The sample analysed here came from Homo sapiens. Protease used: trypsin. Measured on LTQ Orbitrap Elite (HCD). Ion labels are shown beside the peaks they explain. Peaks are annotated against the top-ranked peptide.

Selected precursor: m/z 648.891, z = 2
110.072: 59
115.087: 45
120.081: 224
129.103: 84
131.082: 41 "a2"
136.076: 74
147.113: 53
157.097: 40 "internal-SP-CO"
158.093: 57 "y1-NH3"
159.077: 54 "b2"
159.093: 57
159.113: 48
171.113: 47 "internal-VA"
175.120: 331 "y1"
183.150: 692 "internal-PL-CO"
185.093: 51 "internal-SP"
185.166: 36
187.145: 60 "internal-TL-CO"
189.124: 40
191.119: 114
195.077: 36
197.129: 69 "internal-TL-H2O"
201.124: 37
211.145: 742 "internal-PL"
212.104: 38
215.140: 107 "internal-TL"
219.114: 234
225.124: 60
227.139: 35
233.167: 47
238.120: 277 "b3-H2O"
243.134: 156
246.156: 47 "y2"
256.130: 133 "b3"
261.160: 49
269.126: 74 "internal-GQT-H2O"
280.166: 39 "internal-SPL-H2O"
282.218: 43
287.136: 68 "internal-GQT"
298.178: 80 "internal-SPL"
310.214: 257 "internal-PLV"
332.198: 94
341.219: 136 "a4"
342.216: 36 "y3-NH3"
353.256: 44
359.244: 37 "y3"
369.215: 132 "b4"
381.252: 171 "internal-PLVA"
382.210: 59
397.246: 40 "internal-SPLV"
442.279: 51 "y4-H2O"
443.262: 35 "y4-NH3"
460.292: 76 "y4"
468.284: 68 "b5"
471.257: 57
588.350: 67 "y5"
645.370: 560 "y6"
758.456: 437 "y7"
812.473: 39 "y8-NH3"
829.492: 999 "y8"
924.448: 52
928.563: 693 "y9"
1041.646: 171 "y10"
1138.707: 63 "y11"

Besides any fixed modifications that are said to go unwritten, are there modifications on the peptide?
None to report.

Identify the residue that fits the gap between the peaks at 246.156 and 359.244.
Observed 113.088, residue mass 113.084, matched to leucine or isoleucine (L/I).

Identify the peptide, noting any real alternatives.
ASPLVAIGQTLAR 99%

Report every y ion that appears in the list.
y1, y2, y3, y4, y5, y6, y7, y8, y9, y10 and y11.

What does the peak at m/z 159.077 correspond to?
The annotation at m/z 159.077 is b2, which stands for the first 2 residues (AS), charge 1+.

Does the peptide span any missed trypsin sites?
Missed sites: 0.

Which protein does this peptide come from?
Ribosome biogenesis protein SLX9 homolog (SLX9, Q9NSI2), residues 208 to 220.